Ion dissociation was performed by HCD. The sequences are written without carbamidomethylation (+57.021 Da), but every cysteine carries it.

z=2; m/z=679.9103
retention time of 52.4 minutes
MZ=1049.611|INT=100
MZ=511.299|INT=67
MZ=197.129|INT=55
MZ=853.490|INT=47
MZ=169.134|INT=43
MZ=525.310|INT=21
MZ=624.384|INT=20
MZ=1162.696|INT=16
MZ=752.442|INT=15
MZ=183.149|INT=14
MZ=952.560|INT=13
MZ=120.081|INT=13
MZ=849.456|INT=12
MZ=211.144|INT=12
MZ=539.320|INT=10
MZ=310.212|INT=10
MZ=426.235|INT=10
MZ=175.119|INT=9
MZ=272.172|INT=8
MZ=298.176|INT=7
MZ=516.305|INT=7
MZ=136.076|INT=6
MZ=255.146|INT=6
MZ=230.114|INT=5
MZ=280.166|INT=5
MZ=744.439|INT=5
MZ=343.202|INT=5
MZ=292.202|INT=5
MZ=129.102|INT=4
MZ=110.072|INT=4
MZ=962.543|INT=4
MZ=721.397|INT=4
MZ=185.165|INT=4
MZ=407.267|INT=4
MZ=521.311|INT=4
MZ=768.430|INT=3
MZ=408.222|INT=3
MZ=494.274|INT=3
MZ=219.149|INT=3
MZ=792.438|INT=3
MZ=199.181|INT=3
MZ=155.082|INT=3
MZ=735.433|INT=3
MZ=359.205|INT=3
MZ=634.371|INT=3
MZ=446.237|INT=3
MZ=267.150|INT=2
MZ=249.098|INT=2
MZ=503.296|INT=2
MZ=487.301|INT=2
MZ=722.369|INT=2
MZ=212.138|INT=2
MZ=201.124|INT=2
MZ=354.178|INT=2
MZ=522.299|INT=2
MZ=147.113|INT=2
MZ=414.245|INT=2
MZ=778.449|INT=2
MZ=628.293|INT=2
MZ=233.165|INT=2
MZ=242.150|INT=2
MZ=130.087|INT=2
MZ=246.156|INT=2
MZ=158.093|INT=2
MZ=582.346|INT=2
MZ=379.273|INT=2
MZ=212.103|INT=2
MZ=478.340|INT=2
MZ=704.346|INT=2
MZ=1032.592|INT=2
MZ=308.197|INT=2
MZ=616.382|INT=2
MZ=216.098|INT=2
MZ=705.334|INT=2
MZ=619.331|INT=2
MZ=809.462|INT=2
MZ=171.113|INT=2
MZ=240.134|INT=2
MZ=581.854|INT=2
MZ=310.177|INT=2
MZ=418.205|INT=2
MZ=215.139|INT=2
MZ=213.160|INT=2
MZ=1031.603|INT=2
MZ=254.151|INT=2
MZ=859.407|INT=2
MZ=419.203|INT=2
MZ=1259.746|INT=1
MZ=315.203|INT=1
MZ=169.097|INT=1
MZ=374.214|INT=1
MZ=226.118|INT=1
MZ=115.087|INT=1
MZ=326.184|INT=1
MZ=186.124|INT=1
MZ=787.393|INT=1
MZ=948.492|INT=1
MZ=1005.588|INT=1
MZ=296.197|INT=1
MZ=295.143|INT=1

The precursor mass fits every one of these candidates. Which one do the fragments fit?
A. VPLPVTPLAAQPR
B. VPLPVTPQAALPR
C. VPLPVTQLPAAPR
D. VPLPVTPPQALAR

Best fit: C

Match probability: 99%
Fragment ions:
m/z 175.119: y1
m/z 272.172: y2
m/z 414.245: y4
m/z 511.299: y5
m/z 624.384: y6
m/z 752.442: y7
m/z 853.490: y8
m/z 952.560: y9
m/z 1049.611: y10
m/z 525.310: y10^2
m/z 1162.696: y11
m/z 581.854: y11^2
m/z 1259.746: y12
m/z 197.129: b2
m/z 310.212: b3
m/z 407.267: b4
m/z 158.093: y1-NH3
m/z 255.146: y2-NH3
m/z 326.184: y3-NH3
m/z 494.274: y5-NH3
m/z 1031.603: y10-H2O
m/z 1032.592: y10-NH3
m/z 516.305: y10-H2O^2
m/z 292.202: b3-H2O
m/z 169.134: a2
m/z 379.273: a4
m/z 169.097: PA internal
m/z 183.149: PL-CO internal
m/z 201.124: VT internal
m/z 211.144: PL internal
m/z 212.103: TQ-H2O internal
m/z 230.114: TQ internal
m/z 240.134: PAA internal
m/z 242.150: QL internal
m/z 280.166: PVT-H2O internal
m/z 298.176: PVT internal
m/z 308.197: PLP internal
m/z 426.235: PVTQ internal
m/z 539.320: PVTQL internal
Further peaks fit a co-eluting peptide: QHLGATGGPGAQLGASFLQAR, 3+, precursor 679.69. Ions: y2 246.156, y3 374.214, y4 487.301, y5 634.371, y6 721.397, y7 792.438, y8 849.456, y9 962.543